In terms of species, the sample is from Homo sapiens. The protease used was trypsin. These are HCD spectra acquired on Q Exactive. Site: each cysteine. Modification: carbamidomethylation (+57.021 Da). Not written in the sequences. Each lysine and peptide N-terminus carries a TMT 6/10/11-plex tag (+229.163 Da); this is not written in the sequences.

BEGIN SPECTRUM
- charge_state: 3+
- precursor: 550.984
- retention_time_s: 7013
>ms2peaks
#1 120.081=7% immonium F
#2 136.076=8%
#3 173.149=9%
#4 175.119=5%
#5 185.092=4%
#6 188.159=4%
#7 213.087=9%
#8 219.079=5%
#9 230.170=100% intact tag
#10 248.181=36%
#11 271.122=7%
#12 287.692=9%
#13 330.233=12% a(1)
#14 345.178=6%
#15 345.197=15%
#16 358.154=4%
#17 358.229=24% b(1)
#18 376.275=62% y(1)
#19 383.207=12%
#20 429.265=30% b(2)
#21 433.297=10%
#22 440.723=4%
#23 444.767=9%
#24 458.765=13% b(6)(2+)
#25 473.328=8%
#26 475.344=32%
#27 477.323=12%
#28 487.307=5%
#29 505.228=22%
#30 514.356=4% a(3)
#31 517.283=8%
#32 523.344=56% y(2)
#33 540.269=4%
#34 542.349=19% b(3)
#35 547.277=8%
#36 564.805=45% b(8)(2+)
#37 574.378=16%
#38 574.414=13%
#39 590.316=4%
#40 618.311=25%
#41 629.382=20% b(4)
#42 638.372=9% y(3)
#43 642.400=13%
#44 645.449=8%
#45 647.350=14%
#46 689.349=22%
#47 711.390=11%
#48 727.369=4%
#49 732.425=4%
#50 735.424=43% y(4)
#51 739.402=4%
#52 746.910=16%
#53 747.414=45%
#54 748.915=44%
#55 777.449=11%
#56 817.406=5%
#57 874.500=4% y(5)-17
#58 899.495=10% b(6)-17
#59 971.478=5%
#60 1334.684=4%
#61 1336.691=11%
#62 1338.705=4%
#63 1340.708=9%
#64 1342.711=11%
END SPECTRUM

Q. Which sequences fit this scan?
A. QAISMRPDFK (99%)

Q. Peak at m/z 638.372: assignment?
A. m/z 638.372 corresponds to y(3), i.e. the last 3 residues (DFK), charge 1+.

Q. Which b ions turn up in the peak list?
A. b1, b2, b3, b4, b6 and b8.